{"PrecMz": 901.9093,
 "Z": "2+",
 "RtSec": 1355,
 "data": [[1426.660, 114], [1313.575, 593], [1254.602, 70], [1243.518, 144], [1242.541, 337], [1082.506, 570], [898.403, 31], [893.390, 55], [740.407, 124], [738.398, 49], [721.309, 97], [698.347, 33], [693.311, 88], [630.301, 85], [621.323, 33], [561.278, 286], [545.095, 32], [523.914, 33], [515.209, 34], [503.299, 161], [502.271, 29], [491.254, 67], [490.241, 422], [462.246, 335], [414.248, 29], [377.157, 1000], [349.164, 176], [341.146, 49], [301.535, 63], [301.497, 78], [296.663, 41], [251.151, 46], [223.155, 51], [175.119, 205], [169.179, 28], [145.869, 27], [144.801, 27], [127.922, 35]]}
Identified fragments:
175.119  y1
223.155  int HI-CO
251.151  int HI
349.164  a3
377.157  b3
462.246  a4
490.241  b4
561.278  b5
693.311  a6
721.309  b6
893.390  prec-NH3^2
1082.506  y9
1242.541  y10
1313.575  y11
1426.660  y12
Call: [Gln->pyro-Glu]-QQHIAC[Carbamidomethyl]PSC[Carbamidomethyl]GTYNKR
How sure: 0.99
Mods: cyclisation to pyroglutamate on the N-terminus, carbamidomethylation on C6 and carbamidomethylation on C9
Calculated monoisotopic mass: 1801.7988 Da
Error: +2.9 ppm
Intensity explained: 77%
Bond coverage: 5 of 14
Source protein: Large ribosomal subunit protein bL32 (rpmF, A0ABY6ICC6)
Location: 38-52

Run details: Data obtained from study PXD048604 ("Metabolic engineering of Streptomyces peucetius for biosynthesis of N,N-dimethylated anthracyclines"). The sample is from Streptomyces peucetius subsp. caesius. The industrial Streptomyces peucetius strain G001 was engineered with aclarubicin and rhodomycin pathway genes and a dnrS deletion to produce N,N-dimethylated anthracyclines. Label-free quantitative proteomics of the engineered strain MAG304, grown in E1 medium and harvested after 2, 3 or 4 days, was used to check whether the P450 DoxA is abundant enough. The peptides come from proteins digested with trypsin. Peptides were fragmented with HCD and the spectra were recorded on Q Exactive HF.